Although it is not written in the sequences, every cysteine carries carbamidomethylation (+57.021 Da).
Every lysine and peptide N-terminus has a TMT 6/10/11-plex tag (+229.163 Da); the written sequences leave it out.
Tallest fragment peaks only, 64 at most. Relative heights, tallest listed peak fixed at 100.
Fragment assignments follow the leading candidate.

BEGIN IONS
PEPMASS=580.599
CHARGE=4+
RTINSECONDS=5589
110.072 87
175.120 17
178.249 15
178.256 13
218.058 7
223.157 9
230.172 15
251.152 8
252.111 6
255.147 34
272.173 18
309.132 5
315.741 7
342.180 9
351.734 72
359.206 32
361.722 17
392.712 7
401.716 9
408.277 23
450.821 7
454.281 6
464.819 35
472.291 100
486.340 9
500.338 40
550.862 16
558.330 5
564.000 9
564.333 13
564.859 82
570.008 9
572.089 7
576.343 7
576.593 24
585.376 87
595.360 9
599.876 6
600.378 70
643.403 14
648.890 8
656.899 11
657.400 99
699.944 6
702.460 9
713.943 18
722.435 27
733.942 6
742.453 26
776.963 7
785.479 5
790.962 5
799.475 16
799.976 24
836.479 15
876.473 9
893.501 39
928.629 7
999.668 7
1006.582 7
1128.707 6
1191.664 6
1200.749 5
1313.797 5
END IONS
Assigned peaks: 175.120 (y1 +R); 272.173 (y2 +P); 359.206 (y3 +S); 472.291 (y4 +L); 585.376 (y5 +L); 722.435 (y6 +H); 361.722 (y6++); 836.479 (y7 +N); 893.501 (y8 +G); 1006.582 (y9 +L); 1191.664 (y11 +AN); 702.460 (b2 +KD); 351.734 (b2++); 408.277 (b3++ +L); 928.629 (b4 +L); 464.819 (b4++); 999.668 (b5 +A); 500.338 (b5++); 1128.707 (b6 +E); 564.859 (b6++); 600.378 (b7++ +A); 1313.797 (b8 +N); 657.400 (b8++); 713.943 (b9++ +L); 742.453 (b10++ +G); 799.475 (b11++ +N); 255.147 (y2-NH3); 342.180 (y3-NH3); 454.281 (y4-H2O); 876.473 (y8-NH3); 648.890 (b8-NH3++); 733.942 (b10-NH3++); 790.962 (b11-NH3++); 576.343 (precursor-NH3++++); 223.157 (int(HL-CO)); 251.152 (int(HL)); 252.111 (int(NH)); 309.132 (int(GNH)); 110.072 (Imm-H); 230.172 (tag ion); 799.976 (b11++ isotope)
Possible identities:
#1 KDLLAEANLGNHLLSPR [99%]
PTMs: only the fixed ones | Chemical formula: C97[13C]8H177N27[15N]2O29 | Theoretical neutral mass: 2318.3476 Da | Explained intensity: 84% | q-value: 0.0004 | Organism: Desulfitobacterium hafniense | Observed mass: 2318.367 Da | Residues whose order the peaks leave open: K1-D2

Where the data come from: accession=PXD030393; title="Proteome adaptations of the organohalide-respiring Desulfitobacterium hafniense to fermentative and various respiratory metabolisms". In terms of species, the sample is from Desulfitobacterium hafniense DCB-2. Conditions of this sample: strain: DCB-2; material: cells; extract: OFF-Gel peptide fraction; fraction: 09. Digestion: trypsin. Fragmentation by HCD; spectra measured on Orbitrap Fusion Lumos.